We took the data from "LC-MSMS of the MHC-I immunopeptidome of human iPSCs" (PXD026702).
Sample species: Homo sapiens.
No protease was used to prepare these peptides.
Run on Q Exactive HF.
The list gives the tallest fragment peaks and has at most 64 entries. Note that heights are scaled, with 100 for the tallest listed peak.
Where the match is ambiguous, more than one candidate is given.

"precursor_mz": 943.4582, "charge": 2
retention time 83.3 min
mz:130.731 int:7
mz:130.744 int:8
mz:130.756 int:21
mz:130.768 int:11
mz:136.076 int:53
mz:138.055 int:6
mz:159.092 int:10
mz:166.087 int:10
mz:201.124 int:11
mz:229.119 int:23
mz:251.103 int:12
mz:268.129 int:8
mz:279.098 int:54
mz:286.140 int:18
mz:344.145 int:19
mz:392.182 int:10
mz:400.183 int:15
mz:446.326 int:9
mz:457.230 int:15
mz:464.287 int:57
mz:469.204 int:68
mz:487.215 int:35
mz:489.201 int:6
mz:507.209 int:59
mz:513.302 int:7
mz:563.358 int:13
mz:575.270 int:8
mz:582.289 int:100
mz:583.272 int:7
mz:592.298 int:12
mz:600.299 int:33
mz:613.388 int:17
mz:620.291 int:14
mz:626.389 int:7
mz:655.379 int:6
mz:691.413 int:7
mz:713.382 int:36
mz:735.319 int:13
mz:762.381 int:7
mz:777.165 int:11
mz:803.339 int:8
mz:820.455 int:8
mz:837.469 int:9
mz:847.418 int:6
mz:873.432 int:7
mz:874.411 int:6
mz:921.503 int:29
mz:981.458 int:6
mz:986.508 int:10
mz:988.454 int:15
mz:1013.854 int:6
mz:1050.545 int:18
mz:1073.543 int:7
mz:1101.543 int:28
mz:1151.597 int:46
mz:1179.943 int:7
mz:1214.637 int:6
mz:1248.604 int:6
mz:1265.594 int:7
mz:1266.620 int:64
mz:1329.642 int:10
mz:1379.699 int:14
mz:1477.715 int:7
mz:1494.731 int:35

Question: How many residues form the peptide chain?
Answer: 16 amino acid residues.

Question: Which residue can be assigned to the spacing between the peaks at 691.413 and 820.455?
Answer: Peak-to-peak difference 129.042; matches glutamate (E), residue mass 129.043.

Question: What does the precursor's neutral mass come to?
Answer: The m/z less the proton mass (1.00728), all multiplied by 2, is 1884.902 Da.

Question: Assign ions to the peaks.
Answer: y1 +F = 166.087 | y4 +KGL = 464.287 | y5 +V = 563.358 | y6 +Q = 691.413 | y7 +E = 820.455 | y8 +T = 921.503 | y9 +E = 1050.545 | y10 +T = 1151.597 | y11 +D = 1266.620 | y12 +L = 1379.699 | y13 +D = 1494.731 | b2 +YD = 279.098 | b3 +I = 392.182 | b4 +D = 507.209 | b5 +L = 620.291 | b6 +D = 735.319 | y11-H2O = 1248.604 | y13-NH3 = 1477.715 | b4-H2O = 489.201 | a2 = 251.103 | a5 = 592.298 | DI-CO internal = 201.124 | DI internal = 229.119 | DID internal = 344.145 | DIDL internal = 457.230 | Imm-Y = 136.076

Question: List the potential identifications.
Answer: YDIDLDTETEQVKGLF (99%)

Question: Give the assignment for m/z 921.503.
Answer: m/z 921.503 is y8: the last 8 residues (TEQVKGLF), charge 1+.

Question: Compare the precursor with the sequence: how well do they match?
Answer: theoretical_mz=943.4569; error=+1.4 ppm.

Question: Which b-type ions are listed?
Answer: b2, b3, b4, b5 and b6.

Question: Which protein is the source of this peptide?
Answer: Monofunctional C1-tetrahydrofolate synthase, mitochondrial (MTHFD1L, Q6UB35), residues 963 to 978.